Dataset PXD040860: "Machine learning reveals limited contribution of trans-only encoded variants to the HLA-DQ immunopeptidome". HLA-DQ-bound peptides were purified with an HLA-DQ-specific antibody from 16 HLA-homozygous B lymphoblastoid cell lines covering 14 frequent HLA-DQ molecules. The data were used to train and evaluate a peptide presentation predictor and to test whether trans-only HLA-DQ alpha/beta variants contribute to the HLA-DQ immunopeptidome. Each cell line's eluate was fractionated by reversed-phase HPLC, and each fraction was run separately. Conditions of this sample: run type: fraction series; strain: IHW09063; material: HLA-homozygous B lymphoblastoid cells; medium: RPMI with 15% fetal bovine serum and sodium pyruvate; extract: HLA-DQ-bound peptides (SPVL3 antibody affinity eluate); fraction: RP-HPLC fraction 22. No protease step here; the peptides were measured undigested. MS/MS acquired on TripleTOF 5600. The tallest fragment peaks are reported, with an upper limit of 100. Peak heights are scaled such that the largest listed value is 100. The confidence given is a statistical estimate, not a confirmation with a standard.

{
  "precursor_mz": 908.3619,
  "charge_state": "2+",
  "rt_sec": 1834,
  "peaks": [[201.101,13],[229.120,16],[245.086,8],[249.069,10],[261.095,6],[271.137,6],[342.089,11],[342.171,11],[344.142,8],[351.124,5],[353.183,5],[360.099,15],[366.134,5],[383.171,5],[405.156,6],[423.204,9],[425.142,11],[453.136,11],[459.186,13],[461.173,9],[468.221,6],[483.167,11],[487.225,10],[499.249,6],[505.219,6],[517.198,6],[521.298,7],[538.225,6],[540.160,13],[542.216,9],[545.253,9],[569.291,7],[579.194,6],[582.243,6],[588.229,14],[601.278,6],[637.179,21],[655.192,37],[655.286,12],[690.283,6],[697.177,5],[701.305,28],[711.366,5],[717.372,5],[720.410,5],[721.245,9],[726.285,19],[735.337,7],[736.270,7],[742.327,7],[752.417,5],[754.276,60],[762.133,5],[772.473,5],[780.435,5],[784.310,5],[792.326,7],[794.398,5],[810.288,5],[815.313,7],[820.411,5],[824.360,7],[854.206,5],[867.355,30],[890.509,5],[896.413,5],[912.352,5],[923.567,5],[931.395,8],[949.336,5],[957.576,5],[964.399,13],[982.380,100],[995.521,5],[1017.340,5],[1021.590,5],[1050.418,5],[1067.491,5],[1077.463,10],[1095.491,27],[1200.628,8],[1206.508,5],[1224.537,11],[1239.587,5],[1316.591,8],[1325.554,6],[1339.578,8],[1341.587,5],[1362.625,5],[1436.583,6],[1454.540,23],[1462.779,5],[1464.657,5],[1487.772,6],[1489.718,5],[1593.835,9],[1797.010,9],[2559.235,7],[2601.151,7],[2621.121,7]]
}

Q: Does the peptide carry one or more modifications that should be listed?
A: Modifications to report: none.

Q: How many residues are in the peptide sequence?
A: 16 residues long.

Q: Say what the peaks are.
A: y2 +DD at 249.069 | y6 at 721.245 | y8 +DI at 949.336 | b4 at 425.142 | b5 +D at 540.160 | b6 +D at 655.192 | b7 +V at 754.276 | b8 +I at 867.355 | b9 +D at 982.380 | b10 +I at 1095.491 | b11 +E at 1224.537 | b12 +D at 1339.578 | b13 +D at 1454.540 | b14 2+ +L at 784.310 | y3-H2O at 344.142 | y4-H2O at 459.186 | b6-H2O at 637.179 | b7-H2O at 736.270 | b9-H2O at 964.399 | b10-H2O at 1077.463 | b11-H2O at 1206.508 | b13-H2O at 1436.583 | ID internal at 229.120 | EDD-H2O internal at 342.089 | EDD internal at 360.099

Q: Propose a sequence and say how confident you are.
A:
- DGHDDDVIDIEDDLDD (confident, 99%)

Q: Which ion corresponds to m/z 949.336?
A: The peak at m/z 949.336 belongs to y8, i.e. the last 8 residues (DIEDDLDD), charge 1+.

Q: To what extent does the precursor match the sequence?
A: The expected m/z is 908.3556, making the error +6.9 ppm.

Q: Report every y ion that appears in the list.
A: y2, y6 and y8.